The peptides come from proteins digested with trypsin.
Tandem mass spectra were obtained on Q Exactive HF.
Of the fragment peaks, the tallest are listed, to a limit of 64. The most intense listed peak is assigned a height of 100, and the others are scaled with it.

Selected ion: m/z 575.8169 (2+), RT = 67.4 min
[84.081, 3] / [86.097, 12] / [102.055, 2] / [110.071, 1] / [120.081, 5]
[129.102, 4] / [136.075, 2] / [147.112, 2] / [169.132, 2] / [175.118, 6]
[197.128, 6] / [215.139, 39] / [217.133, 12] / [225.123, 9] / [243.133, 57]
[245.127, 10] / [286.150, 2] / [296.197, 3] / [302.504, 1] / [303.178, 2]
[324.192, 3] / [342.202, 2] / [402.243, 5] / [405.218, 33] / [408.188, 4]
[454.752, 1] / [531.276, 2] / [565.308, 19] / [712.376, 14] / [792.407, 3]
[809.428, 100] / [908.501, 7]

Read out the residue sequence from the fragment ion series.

Charge 2+ and m/z 575.8169 put the neutral mass of the precursor at 1149.619 Da.

y ions, from the C-terminus, starting at water plus a proton (19.018):
y1 175.118: +156.100 = R
y2 303.178: +128.060 = Q
y3 402.243: +99.065 = V
y4 565.308: +163.065 = Y
y5 712.376: +147.068 = F
y6 809.428: +97.052 = P
y7 908.501: +99.073 = V
Going from the last y ion to the whole peptide (MH+): 242.13 = possibly E + L/I, or K + N (order not shown)

Starting from a proton (1.007), the b series reads from the N-terminus:
b2 243.133: +242.126 = possibly E + L/I, or K + N (order not shown)
b3 342.202: +99.069 = V

Reading, N- to C-terminus: [242.126 Da]VPFYVQR (unresolved stretches are given as masses).

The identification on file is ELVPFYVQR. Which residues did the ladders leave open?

Gap 242.126 -> EL (242.127)
The peptide's calculated mass is 1149.618 Da.

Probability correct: 99%
Annotated peaks:
y6: 809.428
b2: 243.133
a2: 215.139
y6^2: 405.218
y4: 565.308
y5: 712.376
PF-28 internal: 217.133
immonium L/I: 86.097
PF internal: 245.127
b2-18: 225.123
y7: 908.501
VP internal: 197.128
y1: 175.118
immonium F: 120.081
y3: 402.243
PFY internal: 408.188
y6-17: 792.407
b3-18: 324.192
b3: 342.202
VP-28 internal: 169.132
y2: 303.178
a1: 102.055
immonium Y: 136.075
y2-17: 286.150
y7^2: 454.752